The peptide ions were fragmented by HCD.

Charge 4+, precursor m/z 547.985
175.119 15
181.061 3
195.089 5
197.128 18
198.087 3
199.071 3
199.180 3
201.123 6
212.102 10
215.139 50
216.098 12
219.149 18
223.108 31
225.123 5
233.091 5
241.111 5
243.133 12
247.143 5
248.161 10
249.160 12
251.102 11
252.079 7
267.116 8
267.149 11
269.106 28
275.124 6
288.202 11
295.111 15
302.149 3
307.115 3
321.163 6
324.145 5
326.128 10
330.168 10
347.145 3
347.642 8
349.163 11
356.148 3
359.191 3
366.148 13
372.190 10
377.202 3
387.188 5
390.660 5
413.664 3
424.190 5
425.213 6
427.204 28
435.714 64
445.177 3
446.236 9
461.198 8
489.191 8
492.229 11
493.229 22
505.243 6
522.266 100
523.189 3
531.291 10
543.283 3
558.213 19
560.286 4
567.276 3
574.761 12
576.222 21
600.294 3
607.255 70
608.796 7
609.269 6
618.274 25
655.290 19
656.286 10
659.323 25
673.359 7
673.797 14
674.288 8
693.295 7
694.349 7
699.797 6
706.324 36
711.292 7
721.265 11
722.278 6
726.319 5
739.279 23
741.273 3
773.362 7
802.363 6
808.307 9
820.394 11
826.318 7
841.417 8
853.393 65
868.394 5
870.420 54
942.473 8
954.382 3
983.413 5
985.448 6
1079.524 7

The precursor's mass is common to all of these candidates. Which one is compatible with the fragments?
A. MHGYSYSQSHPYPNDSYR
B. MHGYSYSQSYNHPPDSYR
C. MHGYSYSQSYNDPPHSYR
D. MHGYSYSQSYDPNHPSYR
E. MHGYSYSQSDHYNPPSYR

The answer is D.

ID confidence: 99%
Peak annotations: 175.119: y1+; 425.213: y3+; 522.266: y4+; 659.323: y5+; 330.168: y5++; 773.362: y6+; 387.188: y6++; 870.420: y7+; 435.714: y7++; 985.448: y8+; 493.229: y8++; 574.761: y9++; 618.274: y10++; 269.106: b2+; 326.128: b3+; 489.191: b4+; 576.222: b5+; 739.279: b6+; 826.318: b7+; 413.664: b7++; 954.382: b8+; 505.243: y4-NH3+; 321.163: y5-H2O++; 853.393: y7-NH3+; 427.204: y7-NH3++; 609.269: y10-H2O++; 673.797: y11-NH3++; 558.213: b5-H2O+; 808.307: b7-H2O+; 241.111: a2+; 461.198: a4+; 711.292: a6+; 195.089: int HG; 198.087: int SQ-H2O; 212.102: int PN; 216.098: int SQ; 223.108: int YS-CO; 233.091: int YS-H2O; 251.102: int YS; 349.163: int PNH